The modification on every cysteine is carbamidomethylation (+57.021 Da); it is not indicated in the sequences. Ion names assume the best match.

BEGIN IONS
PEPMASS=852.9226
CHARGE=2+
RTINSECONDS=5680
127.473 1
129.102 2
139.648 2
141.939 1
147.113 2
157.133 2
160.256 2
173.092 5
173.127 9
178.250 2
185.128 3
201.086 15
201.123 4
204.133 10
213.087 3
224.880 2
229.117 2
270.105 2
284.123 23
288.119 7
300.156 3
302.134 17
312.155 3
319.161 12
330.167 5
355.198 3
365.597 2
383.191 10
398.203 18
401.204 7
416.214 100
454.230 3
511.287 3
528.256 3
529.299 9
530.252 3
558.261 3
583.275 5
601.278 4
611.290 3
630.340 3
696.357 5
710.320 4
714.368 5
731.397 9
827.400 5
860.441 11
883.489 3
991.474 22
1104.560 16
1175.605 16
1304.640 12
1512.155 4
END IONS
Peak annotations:
- y1+ +K, 147.113
- y2+ +G, 204.133
- y3+ +N(deam), 319.161
- y4+ +P, 416.214
- y5+ +L, 529.299
- y6+ +T, 630.340
- y7+ +T, 731.397
- y8+ +E, 860.441
- y9+ +M, 991.474
- y10+ +L, 1104.560
- y11+ +A, 1175.605
- y12+ +E, 1304.640
- b2+ +AE, 201.086
- b3+ +T, 302.134
- b4+ +V, 401.204
- b5+ +E, 530.252
- b6+ +A, 601.278
- b7+ +L, 714.368
- y1-H2O+, 129.102
- y4-H2O+, 398.203
- b3-H2O+, 284.123
- b4-H2O+, 383.191
- b6-H2O+, 583.275
- b7-H2O+, 696.357
- b8-H2O+, 827.400
- a2+, 173.092
- internal AL-CO, 157.133
- internal TV-CO, 173.127
- internal AL, 185.128
- internal TV, 201.123
- internal PN(deam), 213.087
- internal VE, 229.117
- internal VEA, 300.156
- internal ETV-H2O, 312.155
- internal ETV, 330.167
Likeliest peptide: AETVEALMETTLPN(deam)GK
Chance of being right: 0.99
Close rivals: nothing close
Modifications: deamidation on N14
Monoisotopic mass: 1703.8288 Da
Precursor error: +1.1 ppm
Intensity explained: 89%
Bond coverage: 14 of 15
Protein match: Elongation factor Ts (tsf, P64054)
Location: 105-120
Measured neutral mass: 1703.831 Da

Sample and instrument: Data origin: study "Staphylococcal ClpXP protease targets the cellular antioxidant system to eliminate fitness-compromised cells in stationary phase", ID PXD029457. The material is from Staphylococcus aureus. 100 µg protein reduced (DTT), alkylated (iodoacetamide), trypsin digested, C18 cleaned; 500 ng on 50 cm PepMap C18 nanoLC, 155 min gradient; Orbitrap Fusion Lumos DDA, HCD, MS1 120k, MS2 30k. The protease used was trypsin. Measured on Orbitrap Fusion Lumos.